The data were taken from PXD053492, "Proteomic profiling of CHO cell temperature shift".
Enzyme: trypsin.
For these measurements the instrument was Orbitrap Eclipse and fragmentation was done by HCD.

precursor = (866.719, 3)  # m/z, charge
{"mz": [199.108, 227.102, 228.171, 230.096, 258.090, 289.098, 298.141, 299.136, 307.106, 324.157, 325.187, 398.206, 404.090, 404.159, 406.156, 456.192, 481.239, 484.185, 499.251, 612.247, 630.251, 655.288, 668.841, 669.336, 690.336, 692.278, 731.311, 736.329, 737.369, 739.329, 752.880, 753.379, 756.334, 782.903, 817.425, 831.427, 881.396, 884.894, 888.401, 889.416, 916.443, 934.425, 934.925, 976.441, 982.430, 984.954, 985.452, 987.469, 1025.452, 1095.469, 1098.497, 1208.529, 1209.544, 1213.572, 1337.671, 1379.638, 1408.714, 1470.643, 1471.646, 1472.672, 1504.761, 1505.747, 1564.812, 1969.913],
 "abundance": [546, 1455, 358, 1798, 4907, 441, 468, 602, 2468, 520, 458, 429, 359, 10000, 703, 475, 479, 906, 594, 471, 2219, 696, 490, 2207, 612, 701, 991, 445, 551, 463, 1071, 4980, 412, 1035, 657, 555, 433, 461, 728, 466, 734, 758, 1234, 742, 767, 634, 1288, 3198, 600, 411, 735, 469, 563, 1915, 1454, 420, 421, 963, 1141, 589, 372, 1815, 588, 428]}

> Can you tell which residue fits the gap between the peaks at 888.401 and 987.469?
The difference is 99.068, which corresponds to valine (V), residue mass 99.068.

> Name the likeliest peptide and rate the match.
  APEPC[Carbamidomethyl]HPVVPEPC[Carbamidomethyl]PSNVTPEPC[Carbamidomethyl]Q: very strong

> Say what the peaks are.
307.106,y2 +C[Carbamidomethyl]Q
404.159,y3 +P
630.251,y5 +PE
731.311,y6 +T
298.141,b3 +APE
692.278,b6 +PC[Carbamidomethyl]H
888.401,b8 +PV
987.469,b9 +V
1213.572,b11 +PE
1470.643,b13 +PC[Carbamidomethyl]
884.894,b16²⁺ +PSN
934.425,b17²⁺ +V
984.954,b18²⁺ +T
289.098,y2-H2O
612.247,y5-H2O
976.441,b18-NH3²⁺
299.136,int. PSN
324.157,int. PEP
398.206,int. PSNV
484.185,int. PEPC[Carbamidomethyl]
499.251,int. PSNVT
655.288,int. PC[Carbamidomethyl]PSNV
690.336,int. PC[Carbamidomethyl]HPVV
934.925,b17²⁺ iso1
985.452,b18²⁺ iso1
1471.646,b13 iso1

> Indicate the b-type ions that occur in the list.
b3, b6, b8, b9, b11, b13, b16, b17 and b18.

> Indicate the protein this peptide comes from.
Cornifin alpha (LOC100760951, A0A8C2LP27), residues 101 to 123; it is shared, with other genes numbering 2.

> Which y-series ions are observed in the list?
y2, y3, y5 and y6.